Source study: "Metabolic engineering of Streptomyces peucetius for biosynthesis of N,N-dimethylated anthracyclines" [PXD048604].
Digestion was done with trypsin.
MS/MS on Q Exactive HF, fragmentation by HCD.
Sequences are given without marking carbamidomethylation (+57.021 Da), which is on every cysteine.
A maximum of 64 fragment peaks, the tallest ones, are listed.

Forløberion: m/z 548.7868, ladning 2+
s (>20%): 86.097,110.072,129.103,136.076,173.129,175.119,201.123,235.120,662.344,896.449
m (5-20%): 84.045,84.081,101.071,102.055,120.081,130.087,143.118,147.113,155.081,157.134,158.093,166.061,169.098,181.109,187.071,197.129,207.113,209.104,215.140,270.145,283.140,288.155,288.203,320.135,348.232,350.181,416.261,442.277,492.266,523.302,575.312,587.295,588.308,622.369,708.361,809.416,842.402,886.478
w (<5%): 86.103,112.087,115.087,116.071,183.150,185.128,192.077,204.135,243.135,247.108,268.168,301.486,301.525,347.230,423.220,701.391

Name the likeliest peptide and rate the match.
TVSFSTGELR
Probability: 99%

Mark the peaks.
immonium E-H2O = 84.045, immonium L/I = 86.097, immonium E = 102.055, immonium R-NH3 = 112.087, immonium F = 120.081, y1-NH3 = 158.093, a2 = 173.129, y1 = 175.119, int. GE = 187.071, b2 = 201.123, int. EL-CO = 215.140, int. EL = 243.135, b3-H2O = 270.145, b3 = 288.155, y2 = 288.203, y5 = 575.312, y6 = 662.344, y7 = 809.416, y8 = 896.449
Further peaks fit a co-eluting peptide: LPGQLGDLQR, 2+, precursor 548.81. Ions: b3 = 268.168, y3 = 416.261, y5 = 588.308, y6 = 701.391, y8 = 886.478